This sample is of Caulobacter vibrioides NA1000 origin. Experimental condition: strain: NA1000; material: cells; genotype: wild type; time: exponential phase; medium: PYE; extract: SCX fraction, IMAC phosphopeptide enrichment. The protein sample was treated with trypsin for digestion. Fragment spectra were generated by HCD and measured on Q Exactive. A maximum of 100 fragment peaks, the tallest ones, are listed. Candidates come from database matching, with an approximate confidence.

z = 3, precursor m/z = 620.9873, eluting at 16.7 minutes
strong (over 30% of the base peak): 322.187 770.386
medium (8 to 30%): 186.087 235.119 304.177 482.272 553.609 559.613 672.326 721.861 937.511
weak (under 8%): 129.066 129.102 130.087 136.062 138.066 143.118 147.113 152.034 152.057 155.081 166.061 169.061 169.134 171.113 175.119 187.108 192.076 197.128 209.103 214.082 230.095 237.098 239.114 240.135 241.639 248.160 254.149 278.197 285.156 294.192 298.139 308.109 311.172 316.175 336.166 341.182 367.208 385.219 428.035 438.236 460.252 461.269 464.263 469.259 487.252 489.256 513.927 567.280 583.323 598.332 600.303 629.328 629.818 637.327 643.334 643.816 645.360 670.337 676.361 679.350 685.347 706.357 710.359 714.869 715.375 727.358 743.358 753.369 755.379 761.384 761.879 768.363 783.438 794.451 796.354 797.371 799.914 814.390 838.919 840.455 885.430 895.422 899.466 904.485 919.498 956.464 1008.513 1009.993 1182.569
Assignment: LAHPVGSPEAAADRQWR
Probability correct: 99%
Modified residues: none
Theoretical neutral mass: 1859.9391 Da
Precursor mass error: +0.5 ppm
Bonds covered: 10 of 16
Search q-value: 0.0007
Protein match: M28-family zinc peptidase (CCNA_02662, A0A0H3CB63)
Protein positions: 462-478
Species: Caulobacter vibrioides
Stretches of unproven order: L1-A2, P8-E9, A10-D13, Q15-W16
Marked peaks:
  175.119 y(1)
  489.256 y(3)
  645.360 y(4)
  487.252 y(8)++
  600.303 y(10)++
  643.816 y(11)++
  672.326 y(12)++
  721.861 y(13)++
  770.386 y(14)++
  513.927 y(14)+++
  838.919 y(15)++
  559.613 y(15)+++
  322.187 b(3)
  743.358 y(5)-NH3
  814.390 y(6)-NH3
  885.430 y(7)-NH3
  956.464 y(8)-NH3
  1182.569 y(10)-NH3
  761.384 y(14)-H2O++
  761.879 y(14)-NH3++
  304.177 b(3)-H2O
  294.192 a(3)
  169.134 PV-CO internal
  197.128 PV internal
  209.103 AH internal
  235.119 HP internal
  254.149 PVG internal
  298.139 PEA internal
  341.182 PVGS internal
  438.236 PVGSP internal
  567.280 PVGSPE internal